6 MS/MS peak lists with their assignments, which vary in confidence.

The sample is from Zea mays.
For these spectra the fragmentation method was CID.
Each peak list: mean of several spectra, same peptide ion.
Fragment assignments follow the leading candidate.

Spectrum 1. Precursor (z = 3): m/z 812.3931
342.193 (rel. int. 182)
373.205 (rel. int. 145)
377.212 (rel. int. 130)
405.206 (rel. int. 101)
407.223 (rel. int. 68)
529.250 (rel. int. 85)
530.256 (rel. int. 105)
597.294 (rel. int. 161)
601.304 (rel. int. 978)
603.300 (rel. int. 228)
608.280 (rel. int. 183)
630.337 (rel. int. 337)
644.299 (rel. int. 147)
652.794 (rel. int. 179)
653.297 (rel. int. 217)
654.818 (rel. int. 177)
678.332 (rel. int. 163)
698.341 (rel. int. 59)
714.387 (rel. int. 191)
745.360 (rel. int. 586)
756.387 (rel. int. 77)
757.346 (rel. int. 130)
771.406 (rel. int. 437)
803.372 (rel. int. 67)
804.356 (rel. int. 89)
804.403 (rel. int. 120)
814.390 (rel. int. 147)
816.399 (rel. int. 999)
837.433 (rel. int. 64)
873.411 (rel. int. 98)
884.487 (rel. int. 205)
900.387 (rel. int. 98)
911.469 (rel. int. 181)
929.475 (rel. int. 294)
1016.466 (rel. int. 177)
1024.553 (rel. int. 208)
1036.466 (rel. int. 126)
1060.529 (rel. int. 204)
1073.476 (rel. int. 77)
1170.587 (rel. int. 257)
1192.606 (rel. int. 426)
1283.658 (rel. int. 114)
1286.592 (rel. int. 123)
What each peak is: 373.205 -> y3, 377.212 -> a4, 405.206 -> b4, 603.300 -> b6, 630.337 -> y6, 745.360 -> y7, 816.399 -> y8, 911.469 -> y9-H2O, 929.475 -> y9, 1060.529 -> b10, 1286.592 -> b12-H2O
Peptide matches:
#1 LAGYPTTLNEDEAMLADGSLEPK - good, 90%
PTMs: none
Formula: C105H167N25O39S

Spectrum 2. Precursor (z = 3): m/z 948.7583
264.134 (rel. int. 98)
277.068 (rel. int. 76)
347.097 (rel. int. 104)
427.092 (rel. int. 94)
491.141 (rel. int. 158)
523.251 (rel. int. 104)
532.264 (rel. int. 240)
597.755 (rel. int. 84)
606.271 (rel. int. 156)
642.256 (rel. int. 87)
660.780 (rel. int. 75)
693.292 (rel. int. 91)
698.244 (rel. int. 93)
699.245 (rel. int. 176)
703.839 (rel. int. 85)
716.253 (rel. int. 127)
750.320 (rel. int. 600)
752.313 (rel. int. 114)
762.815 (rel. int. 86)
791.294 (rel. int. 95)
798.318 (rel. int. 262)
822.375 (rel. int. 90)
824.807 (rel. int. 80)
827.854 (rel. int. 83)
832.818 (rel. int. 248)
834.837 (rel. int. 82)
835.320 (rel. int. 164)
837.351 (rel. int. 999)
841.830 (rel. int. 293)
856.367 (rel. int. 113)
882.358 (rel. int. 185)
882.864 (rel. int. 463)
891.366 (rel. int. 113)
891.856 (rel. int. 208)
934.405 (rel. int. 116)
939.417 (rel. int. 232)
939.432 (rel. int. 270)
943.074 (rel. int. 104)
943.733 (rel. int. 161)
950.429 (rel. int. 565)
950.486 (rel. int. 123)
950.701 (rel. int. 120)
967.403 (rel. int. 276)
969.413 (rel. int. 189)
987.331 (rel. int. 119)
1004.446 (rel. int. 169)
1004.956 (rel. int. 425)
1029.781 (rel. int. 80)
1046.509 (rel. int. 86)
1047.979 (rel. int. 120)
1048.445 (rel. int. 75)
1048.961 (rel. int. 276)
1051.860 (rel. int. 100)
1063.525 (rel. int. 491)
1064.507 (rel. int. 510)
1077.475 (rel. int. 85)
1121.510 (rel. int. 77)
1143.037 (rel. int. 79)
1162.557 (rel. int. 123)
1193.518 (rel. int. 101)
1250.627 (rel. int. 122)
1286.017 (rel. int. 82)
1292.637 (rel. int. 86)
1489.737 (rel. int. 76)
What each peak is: 264.134 -> b4-H2O++, 347.097 -> internal-C[Carbamidomethyl]DA, 523.251 -> y10-H2O++, 532.264 -> y10++, 606.271 -> y5, 693.292 -> y6, 750.320 -> y7, 762.815 -> b12++, 798.318 -> b13++, 832.818 -> b14-H2O++, 837.351 -> y8, 841.830 -> b14++, 882.358 -> b15-H2O++, 882.864 -> b15-NH3++, 891.366 -> b15++, 891.856 -> b15++ iso1, 939.417 -> b16-NH3++, 939.432 -> y18++, 943.074 -> prec-NH3+++, 950.429 -> y9, 967.403 -> b7, 1004.446 -> b17++, 1046.509 -> y10-NH3, 1047.979 -> b18++, 1063.525 -> y10, 1162.557 -> y11
Peptide matches:
#1 IFFHDC[Carbamidomethyl]FPQGC[Carbamidomethyl]DASVLLSGSN[Deamidated]SEQK - tentative, 55%
#2 IFFHDC[Carbamidomethyl]FPQGC[Carbamidomethyl]DASVLLSGSNSEQ[Deamidated]K - speculative, 35%
Too few site-determining ions to place the modification firmly.

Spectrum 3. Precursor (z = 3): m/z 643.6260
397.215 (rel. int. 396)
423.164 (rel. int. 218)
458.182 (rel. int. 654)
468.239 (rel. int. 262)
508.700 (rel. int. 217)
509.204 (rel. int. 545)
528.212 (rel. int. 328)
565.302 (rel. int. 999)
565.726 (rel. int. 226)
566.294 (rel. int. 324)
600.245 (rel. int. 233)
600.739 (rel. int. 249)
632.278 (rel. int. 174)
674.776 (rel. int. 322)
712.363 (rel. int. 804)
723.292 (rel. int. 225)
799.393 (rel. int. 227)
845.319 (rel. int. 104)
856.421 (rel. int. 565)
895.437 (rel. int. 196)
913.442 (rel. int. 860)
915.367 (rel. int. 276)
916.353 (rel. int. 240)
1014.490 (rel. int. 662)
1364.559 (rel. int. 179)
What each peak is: 397.215 -> y4, 458.182 -> b8++, 508.700 -> b9++, 528.212 -> b10-H2O++, 565.302 -> y6, 565.726 -> b11++, 600.245 -> b12-H2O++, 600.739 -> b12-NH3++, 712.363 -> y7, 799.393 -> y8, 856.421 -> y9, 895.437 -> y10-H2O, 913.442 -> y10, 915.367 -> b8, 1014.490 -> y11, 1364.559 -> b13
Peptide matches:
#1 HPNHENDATGGSFPALAGH - good, 90%
PTMs: none
Formula: C82H117N27O28

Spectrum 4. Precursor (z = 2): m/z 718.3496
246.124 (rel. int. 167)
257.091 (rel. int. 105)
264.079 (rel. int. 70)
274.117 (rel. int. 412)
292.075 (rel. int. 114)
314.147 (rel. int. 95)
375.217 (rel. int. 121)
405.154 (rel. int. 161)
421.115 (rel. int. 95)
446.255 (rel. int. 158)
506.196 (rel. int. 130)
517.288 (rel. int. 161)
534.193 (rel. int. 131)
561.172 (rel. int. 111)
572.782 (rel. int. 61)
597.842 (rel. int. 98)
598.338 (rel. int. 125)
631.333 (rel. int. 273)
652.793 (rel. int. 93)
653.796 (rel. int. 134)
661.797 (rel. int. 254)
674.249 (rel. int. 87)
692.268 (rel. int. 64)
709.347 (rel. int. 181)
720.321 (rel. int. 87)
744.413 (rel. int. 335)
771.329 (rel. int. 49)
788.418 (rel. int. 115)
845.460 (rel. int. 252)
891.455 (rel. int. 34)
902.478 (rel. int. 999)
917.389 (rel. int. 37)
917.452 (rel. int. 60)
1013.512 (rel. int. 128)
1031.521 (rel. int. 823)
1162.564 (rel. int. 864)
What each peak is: 246.124 -> a2, 264.079 -> internal-C[Carbamidomethyl]M-CO, 274.117 -> b2, 292.075 -> internal-C[Carbamidomethyl]M, 375.217 -> y3, 405.154 -> b3, 421.115 -> internal-C[Carbamidomethyl]ME, 446.255 -> y4, 506.196 -> a4, 517.288 -> y5, 534.193 -> b4, 572.782 -> y11-H2O++, 631.333 -> y6, 652.793 -> y12-H2O++, 661.797 -> y12++, 674.249 -> b6-H2O, 692.268 -> b6, 744.413 -> y7, 845.460 -> y8, 902.478 -> y9, 1013.512 -> y10-H2O, 1031.521 -> y10, 1162.564 -> y11
Peptide matches:
#1 LC[Carbamidomethyl]MEGTLNAAEVK - firm, 99%
PTMs: carbamidomethylation on C2
Formula: C59H102N16O21S2

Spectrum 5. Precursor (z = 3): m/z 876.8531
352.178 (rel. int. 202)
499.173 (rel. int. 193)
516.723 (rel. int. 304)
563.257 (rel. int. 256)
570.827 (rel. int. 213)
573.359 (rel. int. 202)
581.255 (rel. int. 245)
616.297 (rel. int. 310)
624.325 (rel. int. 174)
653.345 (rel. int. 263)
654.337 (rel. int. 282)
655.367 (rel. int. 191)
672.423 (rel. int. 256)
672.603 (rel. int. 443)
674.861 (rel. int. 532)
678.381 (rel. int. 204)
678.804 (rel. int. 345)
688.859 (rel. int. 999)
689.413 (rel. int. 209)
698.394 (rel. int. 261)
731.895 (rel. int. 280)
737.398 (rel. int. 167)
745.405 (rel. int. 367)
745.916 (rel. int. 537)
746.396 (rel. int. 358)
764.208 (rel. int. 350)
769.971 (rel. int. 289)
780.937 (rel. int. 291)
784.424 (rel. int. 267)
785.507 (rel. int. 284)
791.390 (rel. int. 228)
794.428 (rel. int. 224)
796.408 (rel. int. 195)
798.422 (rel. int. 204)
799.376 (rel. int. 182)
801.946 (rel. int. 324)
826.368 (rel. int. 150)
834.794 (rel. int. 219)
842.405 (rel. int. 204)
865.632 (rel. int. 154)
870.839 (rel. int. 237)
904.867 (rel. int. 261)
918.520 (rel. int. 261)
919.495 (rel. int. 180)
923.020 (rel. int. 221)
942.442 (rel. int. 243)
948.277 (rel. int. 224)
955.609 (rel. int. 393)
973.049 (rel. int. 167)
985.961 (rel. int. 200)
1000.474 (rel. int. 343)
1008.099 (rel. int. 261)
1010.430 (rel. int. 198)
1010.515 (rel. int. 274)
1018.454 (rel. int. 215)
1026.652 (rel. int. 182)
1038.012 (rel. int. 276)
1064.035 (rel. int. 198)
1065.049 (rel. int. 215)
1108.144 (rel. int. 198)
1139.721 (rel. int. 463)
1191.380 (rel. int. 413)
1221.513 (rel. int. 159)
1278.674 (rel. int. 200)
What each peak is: 573.359 -> y5, 653.345 -> b14++, 672.423 -> y6, 688.859 -> b15++, 745.405 -> b16++, 745.916 -> b16++ iso1, 769.971 -> y15++, 785.507 -> y7, 801.946 -> b17++, 870.839 -> prec-H2O+++, 918.520 -> b10, 955.609 -> y9, 1026.652 -> y10, 1139.721 -> y11
Peptide matches:
#1 GVAGNIVHAVATTNAIIAGLIVIEAIK - good, 90%
PTMs: none
Formula: C119H206N32O34

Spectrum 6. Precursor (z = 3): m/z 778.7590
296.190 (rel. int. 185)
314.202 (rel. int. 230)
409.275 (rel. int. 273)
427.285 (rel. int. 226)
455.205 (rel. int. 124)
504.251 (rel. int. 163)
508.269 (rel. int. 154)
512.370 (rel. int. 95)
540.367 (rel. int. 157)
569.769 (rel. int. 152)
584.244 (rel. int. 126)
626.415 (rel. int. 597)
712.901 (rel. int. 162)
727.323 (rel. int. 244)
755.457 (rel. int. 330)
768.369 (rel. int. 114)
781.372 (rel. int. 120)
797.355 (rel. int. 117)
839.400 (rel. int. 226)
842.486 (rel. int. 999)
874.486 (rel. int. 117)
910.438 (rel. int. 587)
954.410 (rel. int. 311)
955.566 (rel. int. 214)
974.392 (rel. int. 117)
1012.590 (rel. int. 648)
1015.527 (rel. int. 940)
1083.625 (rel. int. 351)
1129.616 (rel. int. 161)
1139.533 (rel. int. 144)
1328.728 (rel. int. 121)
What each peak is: 409.275 -> internal-PIVV, 455.205 -> internal-PELD, 584.244 -> internal-PELDE, 626.415 -> y6, 712.901 -> y14++, 755.457 -> y7, 768.369 -> b7, 839.400 -> b8, 842.486 -> y8, 910.438 -> b9, 955.566 -> y9, 1012.590 -> y10, 1083.625 -> y11
Peptide matches:
#1 LAPELDEAAPMLAGLSEPIVVAK - good, 90%
PTMs: none
Formula: C105H176N24O33S